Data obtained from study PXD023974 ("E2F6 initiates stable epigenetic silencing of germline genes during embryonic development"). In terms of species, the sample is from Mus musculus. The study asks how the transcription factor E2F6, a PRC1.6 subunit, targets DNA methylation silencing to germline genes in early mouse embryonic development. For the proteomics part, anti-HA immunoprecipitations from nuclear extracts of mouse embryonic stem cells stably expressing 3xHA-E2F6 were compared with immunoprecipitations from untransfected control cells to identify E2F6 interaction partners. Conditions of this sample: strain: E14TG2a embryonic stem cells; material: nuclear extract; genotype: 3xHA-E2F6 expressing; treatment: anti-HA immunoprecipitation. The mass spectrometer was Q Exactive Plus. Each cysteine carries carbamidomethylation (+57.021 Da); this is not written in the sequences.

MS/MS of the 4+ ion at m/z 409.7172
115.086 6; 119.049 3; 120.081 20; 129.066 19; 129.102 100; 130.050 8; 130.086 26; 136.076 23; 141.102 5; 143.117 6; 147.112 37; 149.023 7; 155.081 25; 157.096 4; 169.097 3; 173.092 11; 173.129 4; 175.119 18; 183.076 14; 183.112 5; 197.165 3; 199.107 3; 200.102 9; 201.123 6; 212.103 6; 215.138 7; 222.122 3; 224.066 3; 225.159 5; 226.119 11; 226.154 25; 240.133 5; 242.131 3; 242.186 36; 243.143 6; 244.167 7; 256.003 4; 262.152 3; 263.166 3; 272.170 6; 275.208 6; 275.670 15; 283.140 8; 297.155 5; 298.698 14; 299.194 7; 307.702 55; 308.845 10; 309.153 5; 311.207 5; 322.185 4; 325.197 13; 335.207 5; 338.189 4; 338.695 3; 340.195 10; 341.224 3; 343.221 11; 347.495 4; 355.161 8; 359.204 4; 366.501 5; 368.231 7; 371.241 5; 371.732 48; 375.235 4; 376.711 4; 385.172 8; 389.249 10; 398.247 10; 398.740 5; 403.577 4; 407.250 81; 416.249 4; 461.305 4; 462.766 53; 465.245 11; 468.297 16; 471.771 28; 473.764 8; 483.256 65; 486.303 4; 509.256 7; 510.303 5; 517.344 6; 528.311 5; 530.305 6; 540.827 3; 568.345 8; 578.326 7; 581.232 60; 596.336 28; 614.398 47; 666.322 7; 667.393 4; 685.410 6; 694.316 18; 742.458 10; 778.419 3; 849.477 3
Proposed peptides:
* KLS(ph)GDLEAGAPKNKK - very strong, 99%
Formula: C67H119N20O25P
Precursor error: +0.2 ppm
Intensity explained: 67%
Cleavages seen: 11 of 14
Protein: Treacle protein (Tcof1, O08784)
Location: 1189-1203
Protein's organism: Mus musculus
Precursor neutral mass: 1634.840 Da
Residues the ladder does not order: K1-L2, S3-D5
Marked peaks: 129.066 [internal-AG], 129.102 [y1-H2O], 130.086 [y1-NH3], 141.102 [internal-AP-CO], 147.112 [y1], 169.097 [internal-AP], 200.102 [internal-AGA], 225.159 [b2-NH3], 226.119 [internal-GAP], 226.154 [internal-PK], 242.131 [b5-H3PO4++], 242.186 [b2], 243.143 [internal-KN], 275.208 [y2], 297.155 [internal-AGAP], 307.702 [y5++], 311.207 [b3-H3PO4], 340.195 [internal-PKN], 343.221 [y6++], 368.231 [b4-H3PO4], 371.241 [y3-H2O], 371.732 [y7++], 389.249 [y3], 398.740 [y8-NH3++], 407.250 [y8++], 462.766 [y9-H2O++], 468.297 [internal-PKNK], 471.771 [y9++], 483.256 [b5-H3PO4], 517.344 [y4], 528.311 [y10++], 581.232 [b5], 596.336 [b6-H3PO4], 614.398 [y5], 666.322 [a6], 694.316 [b6], 742.458 [y7]